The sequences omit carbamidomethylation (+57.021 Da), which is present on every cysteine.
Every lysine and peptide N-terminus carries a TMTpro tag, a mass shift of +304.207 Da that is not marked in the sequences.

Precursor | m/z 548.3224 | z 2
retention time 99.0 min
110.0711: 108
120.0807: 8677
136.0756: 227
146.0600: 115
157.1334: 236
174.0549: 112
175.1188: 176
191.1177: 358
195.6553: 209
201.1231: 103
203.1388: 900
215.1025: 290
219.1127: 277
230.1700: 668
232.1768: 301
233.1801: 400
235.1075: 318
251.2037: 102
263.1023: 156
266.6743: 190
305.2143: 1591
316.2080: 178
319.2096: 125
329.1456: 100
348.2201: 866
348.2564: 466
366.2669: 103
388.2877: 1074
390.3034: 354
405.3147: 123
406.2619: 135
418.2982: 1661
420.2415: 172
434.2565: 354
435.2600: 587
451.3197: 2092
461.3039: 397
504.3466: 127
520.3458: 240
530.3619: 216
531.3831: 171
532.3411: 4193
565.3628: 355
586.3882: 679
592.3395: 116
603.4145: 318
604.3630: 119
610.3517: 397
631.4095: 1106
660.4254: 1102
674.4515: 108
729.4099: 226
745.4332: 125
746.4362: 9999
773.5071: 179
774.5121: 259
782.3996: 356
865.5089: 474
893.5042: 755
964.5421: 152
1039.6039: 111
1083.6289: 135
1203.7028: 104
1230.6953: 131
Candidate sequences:
1) LNVDFAL [confident, 98%]
PTMs: only the fixed ones; Precursor error: +0.5 ppm; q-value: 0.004; Cleavage: one end was not made by the enzyme; Residues whose order the peaks leave open: none
Peak labels:
F immonium	120.0807
int FA-CO	191.1177
y2	203.1388
int VD	215.1025
int FA	219.1127
int DF-CO	235.1075
int DF	263.1023
cleaved tag	305.2143
int NVD	329.1456
a1	390.3034
b1	418.2982
a2	504.3466
b2	532.3411
a3	603.4145
b3	631.4095
b4-NH3	729.4099
b4	746.4362
a5	865.5089
b5	893.5042
b6	964.5421

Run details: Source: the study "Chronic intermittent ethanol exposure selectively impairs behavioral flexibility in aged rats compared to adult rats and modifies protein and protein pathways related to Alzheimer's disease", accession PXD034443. Sampled organism(s): Rattus norvegicus. The sample: material: hippocampus; time: aged (70 weeks old at start); tmt mix: ethanol gavage and water gavage rats; fraction: 17. Proteolysis was carried out with trypsin. Spectra from Q Exactive HF.